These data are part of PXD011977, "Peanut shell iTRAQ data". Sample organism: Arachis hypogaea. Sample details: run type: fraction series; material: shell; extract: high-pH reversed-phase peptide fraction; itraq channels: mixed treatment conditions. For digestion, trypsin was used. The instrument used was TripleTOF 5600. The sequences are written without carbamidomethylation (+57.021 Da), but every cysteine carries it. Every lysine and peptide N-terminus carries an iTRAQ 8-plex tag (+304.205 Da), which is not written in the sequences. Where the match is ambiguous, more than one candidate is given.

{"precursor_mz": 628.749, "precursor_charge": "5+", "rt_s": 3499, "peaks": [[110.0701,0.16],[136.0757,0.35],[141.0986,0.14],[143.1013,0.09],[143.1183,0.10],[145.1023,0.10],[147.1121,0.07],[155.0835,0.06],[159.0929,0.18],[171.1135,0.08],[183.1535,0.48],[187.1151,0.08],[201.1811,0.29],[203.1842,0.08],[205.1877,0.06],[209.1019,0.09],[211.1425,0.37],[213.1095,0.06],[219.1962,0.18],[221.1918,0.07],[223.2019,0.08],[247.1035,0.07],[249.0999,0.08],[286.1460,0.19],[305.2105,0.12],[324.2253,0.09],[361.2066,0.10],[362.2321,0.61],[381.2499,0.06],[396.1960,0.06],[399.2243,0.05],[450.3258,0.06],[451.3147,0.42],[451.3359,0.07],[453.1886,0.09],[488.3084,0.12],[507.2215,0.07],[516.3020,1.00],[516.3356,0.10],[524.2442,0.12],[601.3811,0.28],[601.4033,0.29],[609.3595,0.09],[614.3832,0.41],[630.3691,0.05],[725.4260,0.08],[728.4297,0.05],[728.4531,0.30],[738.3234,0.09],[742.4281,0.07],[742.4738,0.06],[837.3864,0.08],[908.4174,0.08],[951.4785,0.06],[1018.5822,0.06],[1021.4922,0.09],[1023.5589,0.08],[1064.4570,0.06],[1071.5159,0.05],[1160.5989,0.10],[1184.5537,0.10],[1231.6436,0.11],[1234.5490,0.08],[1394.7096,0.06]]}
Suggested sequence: GPGLVPLLGIDVWEHAYYLQYK - 90%
Theoretical neutral mass: 3138.7368 Da; Intensity explained: 50%; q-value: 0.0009; Neutral mass: 3138.709 Da; Residues the ladder does not order: P2-G3, L4-V5, P6-Y17, Y18-L19
Peaks accounted for: b3 = 516.30 | b1 = 362.23 | y1 = 451.31 | y2 = 614.38 | internal PL = 211.14 | imm Y = 136.08 | b5 = 728.45 | imm W = 159.09 | imm H = 110.07 | cleaved tag = 305.21 | a3 = 488.31 | internal GL-CO = 143.12 | internal PLL = 324.23 | internal HA = 209.10 | internal PLLGID = 609.36 | internal GL = 171.11 | y3 = 742.43 | y5 = 1018.58 | internal PLLG = 381.25 | y12-NH3^2 = 951.48